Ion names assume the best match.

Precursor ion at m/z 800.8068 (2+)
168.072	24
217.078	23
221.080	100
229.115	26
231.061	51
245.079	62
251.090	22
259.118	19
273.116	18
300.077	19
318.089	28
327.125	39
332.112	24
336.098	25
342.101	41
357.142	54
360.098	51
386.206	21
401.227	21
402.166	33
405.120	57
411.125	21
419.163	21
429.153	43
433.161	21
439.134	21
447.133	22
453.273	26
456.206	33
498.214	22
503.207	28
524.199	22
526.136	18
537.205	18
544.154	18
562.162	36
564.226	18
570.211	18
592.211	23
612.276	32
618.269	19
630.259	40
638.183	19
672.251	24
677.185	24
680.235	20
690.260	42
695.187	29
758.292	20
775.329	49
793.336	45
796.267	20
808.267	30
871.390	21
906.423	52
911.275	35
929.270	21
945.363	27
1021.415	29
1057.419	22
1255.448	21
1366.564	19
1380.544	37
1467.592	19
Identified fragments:
221.08	y2
336.10	y3
695.19	y6
386.21	b4
793.34	b7
906.42	b8
1380.54	b12
1467.59	b13
318.09	y3-H2O
447.13	y4-H2O
562.16	y5-H2O
677.19	y6-H2O
498.21	b5-NH3
775.33	b7-H2O
332.11	int EDS
Best hit: LSNAEDYLDDEDSD (confidence 90%)
Modified residues: none
Elemental formula: C64H93N15O33
Precursor error: -4.4 ppm
Share of listed intensity explained: 28%
Bond coverage: 6 of 13
Source protein: Osteoclast-stimulating factor 1 (OSTF1, Q92882)
Residues whose order the peaks leave open: L1-A4, E5-Y7, D9-E11

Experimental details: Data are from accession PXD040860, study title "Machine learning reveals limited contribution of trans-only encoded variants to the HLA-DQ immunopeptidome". The sample is from Homo sapiens. Sample details: run type: fraction series; strain: IHW09084; material: HLA-homozygous B lymphoblastoid cells; medium: RPMI with 15% fetal bovine serum and sodium pyruvate; extract: HLA-DQ-bound peptides (SPVL3 antibody affinity eluate); fraction: RP-HPLC fraction 19. No protease was added before measurement. Tandem mass spectra were obtained on TripleTOF 5600.